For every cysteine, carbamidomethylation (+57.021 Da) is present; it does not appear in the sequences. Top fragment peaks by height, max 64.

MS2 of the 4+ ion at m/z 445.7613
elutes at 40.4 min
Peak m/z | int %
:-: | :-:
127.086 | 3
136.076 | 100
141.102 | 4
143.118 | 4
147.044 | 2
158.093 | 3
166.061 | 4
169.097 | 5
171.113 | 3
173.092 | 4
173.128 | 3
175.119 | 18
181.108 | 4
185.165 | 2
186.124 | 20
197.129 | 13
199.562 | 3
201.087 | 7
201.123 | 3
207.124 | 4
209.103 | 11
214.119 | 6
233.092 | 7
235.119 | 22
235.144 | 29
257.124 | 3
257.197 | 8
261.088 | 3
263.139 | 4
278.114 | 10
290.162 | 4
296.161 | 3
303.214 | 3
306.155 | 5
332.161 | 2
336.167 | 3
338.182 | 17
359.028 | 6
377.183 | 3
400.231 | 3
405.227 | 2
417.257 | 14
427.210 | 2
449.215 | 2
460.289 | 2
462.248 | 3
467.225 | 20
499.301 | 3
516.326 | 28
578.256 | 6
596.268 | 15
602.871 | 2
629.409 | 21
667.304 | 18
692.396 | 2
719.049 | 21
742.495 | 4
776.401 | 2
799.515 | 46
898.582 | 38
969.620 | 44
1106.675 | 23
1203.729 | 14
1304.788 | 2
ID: VYNVTPHAVGIIVNKR - secure
Modified residues: none
Monoisotopic mass: 1779.0155 Da
Cleavages seen: 14 of 15
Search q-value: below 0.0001
Observed mass: 1779.016 Da
Order not shown by the fragments: V1-Y2
Peak annotations: 136.08 (imm(Y)), 143.12 (AV-CO internal), 158.09 (y1-NH3), 171.11 (AV internal), 173.13 (VT-CO internal), 175.12 (y1), 181.11 (HA-CO internal), 186.12 (NV-CO internal), 201.12 (VT internal), 207.12 (PH-CO internal), 209.10 (HA internal), 214.12 (NV internal), 235.12 (PH internal), 235.14 (a2), 263.14 (b2), 278.11 (YN internal), 303.21 (y2), 306.16 (PHA internal), 336.17 (TPH internal), 377.18 (b3), 400.23 (y3-NH3), 405.23 (PHAV internal), 417.26 (y3), 462.25 (PHAVG internal), 499.30 (y4-NH3), 516.33 (y4), 629.41 (y5), 742.50 (y6), 799.52 (y7), 898.58 (y8), 969.62 (y9), 1106.68 (y10), 1203.73 (y11), 1304.79 (y12)

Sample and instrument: Taxon: Schistosoma mansoni. Recorded for this sample: material: esophageal fragment; time: adult, 45 days after mouse infection. Protease used: trypsin.